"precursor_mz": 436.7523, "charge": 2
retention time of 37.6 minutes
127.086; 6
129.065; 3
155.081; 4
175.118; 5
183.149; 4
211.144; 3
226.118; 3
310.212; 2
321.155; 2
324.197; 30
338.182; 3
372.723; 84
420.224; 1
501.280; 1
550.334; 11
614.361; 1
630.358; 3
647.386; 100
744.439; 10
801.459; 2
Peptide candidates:
* AGPPIVYR (prob. 0.99)
Modified residues: none
Elemental formula: C41H65N11O10
Theoretical neutral mass: 871.4916 Da
Mass error: -1.8 ppm
Intensity explained: 99%
Bonds covered: 6 of 7
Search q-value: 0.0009
Order not shown by the fragments: I5-V6
Fragment matches: 127.086 [internal-GP-CO], 129.065 [b2], 155.081 [internal-GP], 175.118 [y1], 183.149 [internal-PI-CO], 211.144 [internal-PI], 226.118 [b3], 310.212 [internal-PIV], 321.155 [y2-NH3], 324.197 [y5²⁺], 338.182 [y2], 372.723 [y6²⁺], 420.224 [y3-NH3], 550.334 [y4], 630.358 [y5-NH3], 647.386 [y5], 744.439 [y6], 801.459 [y7]

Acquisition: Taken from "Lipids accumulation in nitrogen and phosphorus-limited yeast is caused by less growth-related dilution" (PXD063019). The study's record names Yarrowia lipolytica and Rhodotorula toruloides. Conditions of this sample: strain: IFO0880; material: cells; method: label-free data-dependent acquisition, Orbitrap Fusion Lumos. The proteins underwent trypsin digestion. The peptide ions were fragmented by HCD.